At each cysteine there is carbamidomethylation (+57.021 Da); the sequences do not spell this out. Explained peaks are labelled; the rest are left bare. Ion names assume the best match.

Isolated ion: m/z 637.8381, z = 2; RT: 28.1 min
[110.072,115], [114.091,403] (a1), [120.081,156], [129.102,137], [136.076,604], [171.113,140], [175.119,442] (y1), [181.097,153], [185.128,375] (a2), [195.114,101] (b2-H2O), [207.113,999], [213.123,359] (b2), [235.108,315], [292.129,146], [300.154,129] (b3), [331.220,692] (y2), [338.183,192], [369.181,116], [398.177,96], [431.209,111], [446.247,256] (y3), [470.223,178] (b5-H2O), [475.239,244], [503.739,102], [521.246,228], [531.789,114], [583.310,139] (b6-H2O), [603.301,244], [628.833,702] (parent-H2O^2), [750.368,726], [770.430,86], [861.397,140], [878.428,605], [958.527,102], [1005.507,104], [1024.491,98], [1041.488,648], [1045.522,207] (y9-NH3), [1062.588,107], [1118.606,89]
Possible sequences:
* (+42.01)-VASSTLLDDRR, very high, 99%
PTMs: acetylation on the N-terminus; Molecular formula: C52H91N17O20; Calculated mass: 1273.6626 Da; Explained intensity: 37%; Bonds covered: 5 of 10; Protein: General vesicular transport factor p115 (USO1, O60763); Position in protein: 30-40; Taxon: Homo sapiens; Measured neutral mass: 1273.662 Da; Order not shown by the fragments: V1-A2, S4-D8

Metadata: Sample: Homo sapiens. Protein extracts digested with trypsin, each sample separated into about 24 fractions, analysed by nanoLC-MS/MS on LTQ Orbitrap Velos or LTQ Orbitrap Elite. Digestion protease: trypsin. Method used for fragmentation: HCD.